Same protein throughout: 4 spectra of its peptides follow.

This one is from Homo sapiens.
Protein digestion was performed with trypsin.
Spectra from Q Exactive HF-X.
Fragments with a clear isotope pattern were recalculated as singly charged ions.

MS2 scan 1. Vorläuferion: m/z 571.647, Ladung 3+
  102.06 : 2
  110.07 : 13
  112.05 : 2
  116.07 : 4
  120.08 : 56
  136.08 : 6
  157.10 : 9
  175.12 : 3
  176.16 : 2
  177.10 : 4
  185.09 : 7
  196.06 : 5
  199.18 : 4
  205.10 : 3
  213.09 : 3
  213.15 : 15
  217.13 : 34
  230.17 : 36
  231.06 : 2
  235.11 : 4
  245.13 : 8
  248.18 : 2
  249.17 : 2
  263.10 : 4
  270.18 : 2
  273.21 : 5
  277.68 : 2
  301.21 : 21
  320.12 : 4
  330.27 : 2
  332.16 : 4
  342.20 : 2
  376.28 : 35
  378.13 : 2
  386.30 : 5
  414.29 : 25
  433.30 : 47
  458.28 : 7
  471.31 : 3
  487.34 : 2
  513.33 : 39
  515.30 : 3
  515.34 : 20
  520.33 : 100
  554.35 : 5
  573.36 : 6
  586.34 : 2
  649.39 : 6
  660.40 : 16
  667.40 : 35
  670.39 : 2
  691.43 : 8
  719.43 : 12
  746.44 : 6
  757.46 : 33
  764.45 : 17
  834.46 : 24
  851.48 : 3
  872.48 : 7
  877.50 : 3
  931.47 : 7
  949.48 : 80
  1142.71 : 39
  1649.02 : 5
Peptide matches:
* (+229.16)-AITGFDDPFSGK(+229.16), probability 0.99
Identified fragments: [(120.08, "imm(F)"), (177.10, "internal-GF-CO"), (185.09, "internal-DP-CO"), (205.10, "internal-GF"), (213.09, "internal-DP"), (217.13, "internal-PF-CO"), (230.17, "intact tag"), (231.06, "internal-DD"), (235.11, "internal-FS"), (245.13, "internal-PF"), (263.10, "internal-FD"), (273.21, "a1"), (301.21, "b1"), (320.12, "internal-GFD"), (332.16, "internal-PFS"), (376.28, "y1"), (378.13, "internal-FDD"), (386.30, "a2"), (414.29, "b2"), (433.30, "y2"), (487.34, "a3"), (515.34, "b3"), (520.33, "y3"), (554.35, "b4-H2O"), (649.39, "y4-H2O"), (667.40, "y4"), (691.43, "a5"), (719.43, "b5"), (746.44, "y5-H2O"), (764.45, "y5"), (834.46, "b6"), (931.47, "b7-H2O"), (949.48, "b7")]

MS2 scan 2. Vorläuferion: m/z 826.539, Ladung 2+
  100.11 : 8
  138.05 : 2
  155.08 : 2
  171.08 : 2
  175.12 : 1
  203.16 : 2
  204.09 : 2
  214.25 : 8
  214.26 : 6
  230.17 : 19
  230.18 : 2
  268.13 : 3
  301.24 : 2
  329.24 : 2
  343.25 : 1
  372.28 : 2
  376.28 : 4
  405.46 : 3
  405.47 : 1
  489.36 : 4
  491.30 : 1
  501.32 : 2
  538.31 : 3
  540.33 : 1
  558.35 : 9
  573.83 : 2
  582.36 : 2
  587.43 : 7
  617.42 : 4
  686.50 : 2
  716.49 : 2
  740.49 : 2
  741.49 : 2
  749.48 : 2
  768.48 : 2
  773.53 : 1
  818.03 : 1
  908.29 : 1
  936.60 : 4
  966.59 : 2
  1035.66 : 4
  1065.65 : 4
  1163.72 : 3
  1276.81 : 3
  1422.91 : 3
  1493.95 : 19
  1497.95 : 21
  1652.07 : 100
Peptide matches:
* (+229.16)-K(+229.16)VSYVQLK(+229.16), probability 0.99
Identified fragments: [(230.17, "intact tag"), (376.28, "y1"), (489.36, "y2"), (582.36, "b6++"), (587.43, "b1"), (617.42, "y3"), (686.50, "b2"), (716.49, "y4"), (773.53, "b3"), (818.03, "precursor-NH3++"), (936.60, "b4"), (966.59, "y6"), (1035.66, "b5"), (1065.65, "y7"), (1163.72, "b6"), (1276.81, "b7"), (1652.07, "precursor")]

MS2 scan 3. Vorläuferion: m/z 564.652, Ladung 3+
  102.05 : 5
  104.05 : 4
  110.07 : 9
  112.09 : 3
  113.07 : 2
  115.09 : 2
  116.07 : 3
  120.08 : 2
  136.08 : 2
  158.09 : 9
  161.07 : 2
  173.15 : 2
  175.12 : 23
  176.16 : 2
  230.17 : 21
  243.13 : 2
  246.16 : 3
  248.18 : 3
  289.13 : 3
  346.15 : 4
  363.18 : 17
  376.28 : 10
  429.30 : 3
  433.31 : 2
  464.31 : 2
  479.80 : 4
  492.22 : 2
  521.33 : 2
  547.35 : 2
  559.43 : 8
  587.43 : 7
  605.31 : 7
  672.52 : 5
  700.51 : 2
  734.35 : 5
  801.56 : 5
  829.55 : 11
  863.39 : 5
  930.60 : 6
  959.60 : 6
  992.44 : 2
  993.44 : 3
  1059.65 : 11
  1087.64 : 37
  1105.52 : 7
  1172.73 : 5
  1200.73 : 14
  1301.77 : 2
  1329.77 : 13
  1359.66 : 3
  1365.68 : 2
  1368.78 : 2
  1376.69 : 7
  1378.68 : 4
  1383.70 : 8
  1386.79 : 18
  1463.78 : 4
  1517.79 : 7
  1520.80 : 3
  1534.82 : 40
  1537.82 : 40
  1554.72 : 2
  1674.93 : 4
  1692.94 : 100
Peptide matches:
* (+229.16)-K(+229.16)LEEELEGMR, probability 0.99
Identified fragments: [(102.05, "imm(E)"), (104.05, "imm(M)"), (112.09, "imm(R-NH3)"), (158.09, "y1-NH3"), (175.12, "y1"), (230.17, "intact tag"), (289.13, "y2-NH3"), (346.15, "y3-NH3"), (363.18, "y3"), (479.80, "b4++"), (492.22, "y4"), (559.43, "a1"), (587.43, "b1"), (605.31, "y5"), (672.52, "a2"), (700.51, "b2"), (734.35, "y6"), (801.56, "a3"), (829.55, "b3"), (863.39, "y7"), (992.44, "y8"), (1059.65, "a5"), (1087.64, "b5"), (1105.52, "y9"), (1172.73, "a6"), (1200.73, "b6"), (1301.77, "a7"), (1329.77, "b7"), (1368.78, "b8-H2O"), (1386.79, "b8")]

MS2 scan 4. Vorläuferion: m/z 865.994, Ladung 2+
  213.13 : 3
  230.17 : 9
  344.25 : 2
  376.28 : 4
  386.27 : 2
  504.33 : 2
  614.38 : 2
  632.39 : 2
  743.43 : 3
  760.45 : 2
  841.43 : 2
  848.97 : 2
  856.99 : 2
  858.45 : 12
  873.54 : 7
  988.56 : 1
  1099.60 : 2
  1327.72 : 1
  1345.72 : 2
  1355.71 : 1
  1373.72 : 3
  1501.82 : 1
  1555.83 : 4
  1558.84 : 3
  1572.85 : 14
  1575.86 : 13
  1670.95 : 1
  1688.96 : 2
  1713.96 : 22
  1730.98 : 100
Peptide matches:
* (+229.16)-RVEEDIQQQK(+229.16), probability 0.99
Identified fragments: [(230.17, "intact tag"), (376.28, "y1"), (386.27, "b1"), (504.33, "y2"), (614.38, "b3"), (632.39, "y3"), (743.43, "b4"), (760.45, "y4"), (841.43, "b5-NH3"), (856.99, "precursor-H2O++"), (858.45, "b5"), (873.54, "y5"), (988.56, "y6"), (1099.60, "b7"), (1327.72, "y9-H2O"), (1345.72, "y9"), (1355.71, "b9"), (1730.98, "precursor")]

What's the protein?
Desmoplakin (DSP, P15924).